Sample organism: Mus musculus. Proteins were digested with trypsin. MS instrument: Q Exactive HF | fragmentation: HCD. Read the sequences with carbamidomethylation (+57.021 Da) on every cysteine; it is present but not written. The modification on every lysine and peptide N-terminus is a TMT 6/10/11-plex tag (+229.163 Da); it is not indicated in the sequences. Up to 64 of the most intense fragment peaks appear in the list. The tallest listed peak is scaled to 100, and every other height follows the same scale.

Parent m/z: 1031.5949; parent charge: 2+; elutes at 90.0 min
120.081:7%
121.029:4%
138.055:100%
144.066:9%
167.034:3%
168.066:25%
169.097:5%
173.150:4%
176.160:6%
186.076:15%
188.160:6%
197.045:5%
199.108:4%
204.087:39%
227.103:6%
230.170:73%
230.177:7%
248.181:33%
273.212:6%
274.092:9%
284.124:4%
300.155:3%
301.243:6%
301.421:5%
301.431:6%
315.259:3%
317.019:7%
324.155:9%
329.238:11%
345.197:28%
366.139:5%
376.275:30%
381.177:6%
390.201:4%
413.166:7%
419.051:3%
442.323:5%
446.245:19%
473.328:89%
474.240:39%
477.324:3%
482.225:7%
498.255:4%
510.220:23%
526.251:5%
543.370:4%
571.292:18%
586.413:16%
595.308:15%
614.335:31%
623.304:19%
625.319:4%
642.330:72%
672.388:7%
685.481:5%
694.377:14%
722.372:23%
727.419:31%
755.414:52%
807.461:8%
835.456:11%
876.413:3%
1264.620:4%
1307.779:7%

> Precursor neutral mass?
With 1.00728 as the proton mass, (m/z − 1.00728) × 2 = 2061.175 Da.

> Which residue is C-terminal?
Lysine [K].

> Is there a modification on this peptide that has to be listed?
None to report.

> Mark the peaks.
y_1 +K (376.28) | y_2 +P (473.33) | y_3 +L (586.41) | y_4 +V (685.48) | y_10 (1307.78) | b_1 +D (345.20) | b_2 +E (474.24) | b_3 +P (571.29) | b_4 +A (642.33) | b_5 +L (755.41) | b_10 (1264.62) | a_2 (446.25) | a_4 (614.34) | a_5 (727.42) | PEG internal (284.12) | GEL internal (300.16) | PPE internal (324.16) | PPEG internal (381.18) | PEGE internal (413.17) | PPEGE internal (510.22) | PEGEL internal (526.25) | PPEGEL internal (623.30) | PEGELV internal (625.32) | whole tag (230.17)

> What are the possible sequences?
DEPALPPEGELVLPK, confident

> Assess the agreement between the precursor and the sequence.
Compared with the calculated m/z (1031.5955), the error amounts to -0.5 ppm.

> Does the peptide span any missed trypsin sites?
None were missed.

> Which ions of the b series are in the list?
b1, b2, b3, b4, b5 and b10.